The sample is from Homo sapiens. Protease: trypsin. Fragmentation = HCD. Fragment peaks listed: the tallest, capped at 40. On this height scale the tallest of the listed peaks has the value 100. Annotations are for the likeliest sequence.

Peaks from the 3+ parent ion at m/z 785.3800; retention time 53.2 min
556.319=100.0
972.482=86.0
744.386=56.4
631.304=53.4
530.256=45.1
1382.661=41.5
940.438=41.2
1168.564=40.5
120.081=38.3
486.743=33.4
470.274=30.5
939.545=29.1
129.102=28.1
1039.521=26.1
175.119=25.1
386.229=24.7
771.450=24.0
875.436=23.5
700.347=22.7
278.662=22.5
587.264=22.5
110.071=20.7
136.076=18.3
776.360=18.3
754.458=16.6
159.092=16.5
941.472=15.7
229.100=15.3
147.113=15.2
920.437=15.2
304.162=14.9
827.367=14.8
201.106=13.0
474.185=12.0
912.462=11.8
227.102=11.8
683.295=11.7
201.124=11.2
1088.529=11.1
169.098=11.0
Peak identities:
m/z 175.119: y1 +R
m/z 304.162: y2 +E
m/z 530.256: y4 +PE
m/z 631.304: y5 +T
m/z 744.386: y6 +L
m/z 875.436: y7 +M
m/z 972.482: y8 +P
m/z 486.743: y8^2
m/z 827.367: b8
m/z 1039.521: b10 +IV
m/z 1168.564: b11 +E
m/z 1382.661: b13 +VD
m/z 201.106: internal-PM-CO
m/z 201.124: internal-IS
m/z 227.102: internal-PE
m/z 229.100: internal-PM
m/z 110.071: Imm-H
m/z 136.076: Imm-Y
Interpretation: (-17.03)-QYGTISHGIVEVDPMLTPEER (prob. 99%)
Mods: cyclisation to pyroglutamate on the N-terminus
Theoretical neutral mass: 2353.1260 Da
Mass error: -3.3 ppm
Protein match: Amyloid beta precursor like protein 2 (APLP2, Q06481)
Taxon: Homo sapiens
Neutral mass: 2353.118 Da
Order not fixed by the main ion series: Q1-G8, I9-V10, V12-D13, P18-E19